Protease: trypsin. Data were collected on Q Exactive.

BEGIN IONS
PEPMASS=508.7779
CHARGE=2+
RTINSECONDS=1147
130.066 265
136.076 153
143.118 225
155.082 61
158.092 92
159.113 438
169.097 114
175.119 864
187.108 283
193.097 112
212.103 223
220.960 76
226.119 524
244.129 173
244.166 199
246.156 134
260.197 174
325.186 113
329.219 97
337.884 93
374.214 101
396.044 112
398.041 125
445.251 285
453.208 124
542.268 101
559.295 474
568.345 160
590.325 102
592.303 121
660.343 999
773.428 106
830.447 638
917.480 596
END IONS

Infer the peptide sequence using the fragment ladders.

With m/z 508.7779 and charge 2+, the precursor has a neutral mass of 1015.541 Da.

y ions in order from the C-terminus, measured from water plus a proton (19.018):
y1 175.119: +156.101 = R
y2 246.156: +71.037 = A
y3 374.214: +128.058 = Q
y4 445.251: +71.037 = A
y5 559.295: +114.044 = N
y6 660.343: +101.048 = T
y7 773.428: +113.085 = L/I
y8 830.447: +57.019 = G
y9 917.480: +87.033 = S
Remainder from the last y ion to MH+: 99.07 = V

b ions read from the N-terminal end; the starting point is a proton (1.007):
b2 187.108: +186.101 = a gap that could be S + V
b3 244.129: +57.021 = G

The peptide VSGLTNAQAR is the match, with a theoretical mass of 1015.541 Da. The masses do not tell L from I, so that choice is not read from the ladders.

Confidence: 0.99
Annotation: y1-NH3 = 158.092, a2 = 159.113, b2-H2O = 169.097, y1 = 175.119, b2 = 187.108, b3-H2O = 226.119, b3 = 244.129, y2 = 246.156, y3 = 374.214, y4 = 445.251, y5-NH3 = 542.268, y5 = 559.295, y6 = 660.343, y7 = 773.428, y8 = 830.447, y9 = 917.480